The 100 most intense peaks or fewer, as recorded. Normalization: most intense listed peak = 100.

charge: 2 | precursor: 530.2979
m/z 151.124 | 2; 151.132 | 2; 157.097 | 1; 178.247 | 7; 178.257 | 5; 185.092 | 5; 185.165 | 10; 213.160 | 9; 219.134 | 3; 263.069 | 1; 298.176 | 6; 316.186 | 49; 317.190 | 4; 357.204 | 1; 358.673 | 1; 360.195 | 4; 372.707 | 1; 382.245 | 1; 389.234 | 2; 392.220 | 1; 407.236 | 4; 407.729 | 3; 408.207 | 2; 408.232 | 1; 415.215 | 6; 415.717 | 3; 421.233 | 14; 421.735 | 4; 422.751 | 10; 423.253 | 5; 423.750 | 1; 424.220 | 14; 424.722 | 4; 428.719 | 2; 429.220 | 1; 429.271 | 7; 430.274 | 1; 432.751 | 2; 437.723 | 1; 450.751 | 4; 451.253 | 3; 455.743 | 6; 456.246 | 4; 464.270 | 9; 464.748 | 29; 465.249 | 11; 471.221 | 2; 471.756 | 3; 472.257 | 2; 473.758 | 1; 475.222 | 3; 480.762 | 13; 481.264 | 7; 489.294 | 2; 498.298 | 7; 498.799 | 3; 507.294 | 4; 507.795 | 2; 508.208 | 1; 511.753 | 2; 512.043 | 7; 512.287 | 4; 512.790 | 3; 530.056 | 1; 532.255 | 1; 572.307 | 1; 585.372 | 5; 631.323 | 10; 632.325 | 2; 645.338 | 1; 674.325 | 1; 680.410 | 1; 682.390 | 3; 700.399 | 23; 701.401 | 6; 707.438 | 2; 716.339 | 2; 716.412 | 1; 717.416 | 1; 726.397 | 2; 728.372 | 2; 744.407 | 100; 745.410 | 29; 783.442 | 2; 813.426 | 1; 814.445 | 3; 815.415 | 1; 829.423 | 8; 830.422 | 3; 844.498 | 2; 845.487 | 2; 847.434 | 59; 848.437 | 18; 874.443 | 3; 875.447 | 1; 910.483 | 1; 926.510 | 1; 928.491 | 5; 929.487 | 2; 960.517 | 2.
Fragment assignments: y2 +SL = 219.134, y3 +P = 316.186, y4 +L = 429.271, y5 +R = 585.372, y6 +D = 700.399, y7 +M[+15.9949] = 847.434, y7++ = 424.220, y8 +L = 960.517, y8++ = 480.762, b2 +VL = 213.160, b3 +M[+15.9949] = 360.195, b4 +D = 475.222, b5 +R = 631.323, b6 +L = 744.407, b6++ = 372.707, b7++ +P = 421.233, b8 +S = 928.491, b8++ = 464.748, y3-H2O = 298.176, y6-H2O = 682.390, y7-H2O = 829.423, y7-CH4SO++ = 392.220, y7-H2O++ = 415.215, y8-H2O++ = 471.756, b6-CH4SO = 680.410, b6-H2O = 726.397, b8-H2O = 910.483, b8-H2O++ = 455.743, a2 = 185.165, a6 = 716.412, parent-CH4SO++ = 498.298, internal PS-CO = 157.097, internal PS = 185.092, internal M[+15.9949]D = 263.069, internal LM[+15.9949]DR = 532.255, y3 iso1 = 317.190, y7-H2O++ iso1 = 415.717, b7++ iso1 = 421.735, y7++ iso1 = 424.722, y4 iso1 = 430.274, b8-H2O++ iso1 = 456.246, b8++ iso1 = 465.249, y8-H2O++ iso1 = 472.257, y8++ iso1 = 481.264, parent-CH4SO++ iso1 = 498.799, b5 iso1 = 632.325, y6 iso1 = 701.401, a6 iso1 = 717.416, b6 iso1 = 745.410, y7-H2O iso1 = 830.422, y7 iso1 = 848.437, b8 iso1 = 929.487
Interpretation: VLM[+15.9949]DRLPSL
Match confidence: confident, 99%
Monoisotopic mass: 1058.5794 Da
Error: +1.7 ppm
Explained intensity: 81%
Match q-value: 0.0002
Source protein: Nucleolar pre-ribosomal-associated protein 1 (URB1, O60287)
Organism: Homo sapiens

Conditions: The sample originates from Homo sapiens. These peptides were analyzed without prior protease digestion. The experiment used CID for fragmentation.